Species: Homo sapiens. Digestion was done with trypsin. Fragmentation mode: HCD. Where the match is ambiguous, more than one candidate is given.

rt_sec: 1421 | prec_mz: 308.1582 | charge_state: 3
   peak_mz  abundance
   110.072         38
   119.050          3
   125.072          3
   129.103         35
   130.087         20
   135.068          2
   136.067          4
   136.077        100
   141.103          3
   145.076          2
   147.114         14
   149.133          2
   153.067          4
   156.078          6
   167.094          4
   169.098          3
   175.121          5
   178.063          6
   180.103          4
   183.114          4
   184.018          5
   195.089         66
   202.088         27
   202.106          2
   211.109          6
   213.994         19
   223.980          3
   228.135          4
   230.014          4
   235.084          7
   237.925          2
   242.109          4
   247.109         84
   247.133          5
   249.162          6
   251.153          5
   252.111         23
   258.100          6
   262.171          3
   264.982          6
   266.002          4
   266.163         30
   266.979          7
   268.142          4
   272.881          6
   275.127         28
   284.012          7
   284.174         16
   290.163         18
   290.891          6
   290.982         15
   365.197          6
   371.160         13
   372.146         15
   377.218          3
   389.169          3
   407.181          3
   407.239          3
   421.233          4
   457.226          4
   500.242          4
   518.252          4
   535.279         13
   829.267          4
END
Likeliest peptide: [-17.0265]-QYLNHHK
Confidence in the match: secure
PTMs: cyclisation to pyroglutamate on the N-terminus | Chemical formula: C42H59N13O11 | Precursor error: +7.6 ppm | Matched intensity: 58% | Source protein: Zinc finger protein 692 (ZNF692, Q9BU19) | Neutral mass: 921.453 Da
Peak labels: 136.08 (imm. Y) | 247.11 (a2) | 110.07 (imm. H) | 129.10 (y1-H2O) | 266.16 (y2-H2O) | 275.13 (int HH) | 252.11 (int NH) | 130.09 (y1-NH3) | 284.17 (y2) | 147.11 (y1) | 371.16 (b3-NH3) | 535.28 (y4) | 365.20 (int LNH) | 247.13 (int HH-CO) | 421.23 (y3) | 228.14 (int LN) | 268.14 (y4(2+)) | 518.25 (y4-NH3) | 389.17 (int NHH)